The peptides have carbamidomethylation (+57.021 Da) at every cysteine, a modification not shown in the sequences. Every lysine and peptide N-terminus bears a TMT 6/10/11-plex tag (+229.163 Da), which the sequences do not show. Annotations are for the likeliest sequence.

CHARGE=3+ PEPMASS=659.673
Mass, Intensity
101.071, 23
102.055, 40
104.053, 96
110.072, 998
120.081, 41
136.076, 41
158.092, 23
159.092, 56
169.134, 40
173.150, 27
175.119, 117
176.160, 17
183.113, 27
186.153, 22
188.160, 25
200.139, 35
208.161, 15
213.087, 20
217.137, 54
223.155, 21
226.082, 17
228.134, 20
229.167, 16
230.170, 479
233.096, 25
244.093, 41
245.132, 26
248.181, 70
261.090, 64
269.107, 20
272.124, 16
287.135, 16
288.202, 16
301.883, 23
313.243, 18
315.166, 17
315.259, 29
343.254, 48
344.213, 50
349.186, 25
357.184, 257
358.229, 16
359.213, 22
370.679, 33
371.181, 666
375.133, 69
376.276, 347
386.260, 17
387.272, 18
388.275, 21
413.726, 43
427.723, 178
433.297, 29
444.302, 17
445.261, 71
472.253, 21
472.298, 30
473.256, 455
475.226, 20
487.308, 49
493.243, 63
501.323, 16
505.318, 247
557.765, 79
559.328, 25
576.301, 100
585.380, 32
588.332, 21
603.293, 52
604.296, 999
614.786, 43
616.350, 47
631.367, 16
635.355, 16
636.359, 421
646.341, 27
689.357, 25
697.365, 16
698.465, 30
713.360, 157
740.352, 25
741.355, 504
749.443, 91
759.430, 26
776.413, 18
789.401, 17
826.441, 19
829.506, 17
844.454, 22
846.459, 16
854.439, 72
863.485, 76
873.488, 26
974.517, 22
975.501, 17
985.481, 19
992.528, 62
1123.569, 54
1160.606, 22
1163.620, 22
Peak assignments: 376.28 = y1 +K, 505.32 = y2 +E, 636.36 = y3 +M, 749.44 = y4 +I, 863.49 = y5 +N, 992.53 = y6 +E, 1123.57 = y7 +M, 344.21 = b1 +N, 473.26 = b2 +E, 604.30 = b3 +M, 741.36 = b4 +H, 371.18 = b4++, 854.44 = b5 +I, 427.72 = b5++, 985.48 = b6 +M, 493.24 = b6++, 557.77 = b7++ +E, 614.79 = b8++ +N, 487.31 = y2-H2O, 846.46 = y5-NH3, 974.52 = y6-H2O, 975.50 = y6-NH3, 445.26 = a2, 576.30 = a3, 713.36 = a4, 826.44 = a5, 200.14 = int. NI-CO, 217.14 = int. IM-CO, 226.08 = int. EN-H2O, 228.13 = int. NI, 233.10 = int. EM-CO, 244.09 = int. EN, 245.13 = int. IM, 261.09 = int. EM, 269.11 = int. MH, 375.13 = int. MEN, 102.06 = imm E, 104.05 = imm M, 110.07 = imm H, 230.17 = cleaved tag
Possible peptides: {"NEMHIMENIMEK": 0.99}
Explained intensity: 79% | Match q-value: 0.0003 | From protein: Coiled-coil domain-containing protein 141 (Ccdc141, E9Q8Q6) | Location: 644-655 | Order taken from the database: none

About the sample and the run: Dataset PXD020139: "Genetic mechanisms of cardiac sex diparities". The biological source of the sample is Mus musculus. Digestion protease: trypsin. Data were collected with HCD fragmentation on Q Exactive HF.